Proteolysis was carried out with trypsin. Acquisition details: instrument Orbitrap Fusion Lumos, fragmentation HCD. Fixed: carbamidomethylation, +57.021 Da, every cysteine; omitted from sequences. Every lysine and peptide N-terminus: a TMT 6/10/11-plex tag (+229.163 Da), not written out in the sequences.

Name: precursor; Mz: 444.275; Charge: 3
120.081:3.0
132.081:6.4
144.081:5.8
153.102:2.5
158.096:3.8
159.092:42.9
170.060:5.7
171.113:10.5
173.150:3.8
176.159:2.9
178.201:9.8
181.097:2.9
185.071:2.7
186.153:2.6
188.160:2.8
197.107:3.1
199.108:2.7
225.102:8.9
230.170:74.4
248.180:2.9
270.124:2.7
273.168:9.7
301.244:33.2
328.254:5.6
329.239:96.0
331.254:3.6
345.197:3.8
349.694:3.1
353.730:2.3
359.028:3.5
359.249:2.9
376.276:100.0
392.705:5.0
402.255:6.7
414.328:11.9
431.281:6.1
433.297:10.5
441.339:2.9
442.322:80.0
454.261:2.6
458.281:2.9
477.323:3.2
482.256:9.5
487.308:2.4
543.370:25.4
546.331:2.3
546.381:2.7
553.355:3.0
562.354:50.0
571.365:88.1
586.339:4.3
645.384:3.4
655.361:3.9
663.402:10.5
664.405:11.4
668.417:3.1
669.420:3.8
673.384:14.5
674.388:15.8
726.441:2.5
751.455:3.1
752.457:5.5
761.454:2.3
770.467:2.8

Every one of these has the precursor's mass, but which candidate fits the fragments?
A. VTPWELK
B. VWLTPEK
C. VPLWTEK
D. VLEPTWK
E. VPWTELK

D fits best. b and y ions matched: 2 for A, 2 for B, 2 for C, 7 for D and 2 for E.

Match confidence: very strong
Ion assignments:
imm. W: 159.092
int(PT-CO): 171.113
int(PT-H2O): 181.097
int(PT): 199.108
intact tag: 230.170
y2-NH3^2: 273.168
a1: 301.244
b1: 329.239
y1-NH3: 359.249
y1: 376.276
a2: 414.328
b2: 442.322
a3: 543.370
b3-H2O: 553.355
y2: 562.354
b3: 571.365
y3: 663.402
b4: 668.417
b5-H2O: 751.455